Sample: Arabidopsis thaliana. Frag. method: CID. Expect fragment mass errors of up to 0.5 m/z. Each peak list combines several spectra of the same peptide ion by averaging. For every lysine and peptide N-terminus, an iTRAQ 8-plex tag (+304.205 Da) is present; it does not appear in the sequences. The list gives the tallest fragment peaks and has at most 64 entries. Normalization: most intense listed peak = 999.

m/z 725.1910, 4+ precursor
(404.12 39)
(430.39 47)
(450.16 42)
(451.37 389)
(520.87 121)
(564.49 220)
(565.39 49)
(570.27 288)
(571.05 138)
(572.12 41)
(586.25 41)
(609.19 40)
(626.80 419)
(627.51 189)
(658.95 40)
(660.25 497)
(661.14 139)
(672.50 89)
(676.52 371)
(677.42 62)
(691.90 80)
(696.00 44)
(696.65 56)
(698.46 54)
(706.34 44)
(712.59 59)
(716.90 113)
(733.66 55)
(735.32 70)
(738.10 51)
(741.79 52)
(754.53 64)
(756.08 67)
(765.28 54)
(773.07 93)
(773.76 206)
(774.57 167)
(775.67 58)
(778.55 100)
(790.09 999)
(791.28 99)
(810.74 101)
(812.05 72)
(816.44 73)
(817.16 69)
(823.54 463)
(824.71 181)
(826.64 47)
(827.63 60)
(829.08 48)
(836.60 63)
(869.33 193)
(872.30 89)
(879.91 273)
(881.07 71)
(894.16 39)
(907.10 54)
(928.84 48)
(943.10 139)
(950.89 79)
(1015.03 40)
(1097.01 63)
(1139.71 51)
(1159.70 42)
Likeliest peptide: VLPVIVDVIVNLPDETEAILK
Confidence: very strong
Other contenders: none found
Modifications: only the fixed ones
Chemical formula: C120[13C]14H229N29[15N]2O38
Explained intensity: 47%
Taxon: Arabidopsis thaliana
Stretches of unproven order: V1-I5, V6-D7, P13-I19
Peak annotations: [(790.09, "b12²⁺"), (660.25, "y9²⁺"), (823.54, "y12²⁺"), (451.37, "y1"), (676.52, "b10²⁺"), (879.91, "y13²⁺"), (564.49, "y2"), (773.76, "y11²⁺"), (520.87, "b7²⁺"), (716.90, "y10²⁺"), (733.66, "b11²⁺"), (1139.71, "b8"), (565.39, "y2 iso1"), (826.64, "b5")]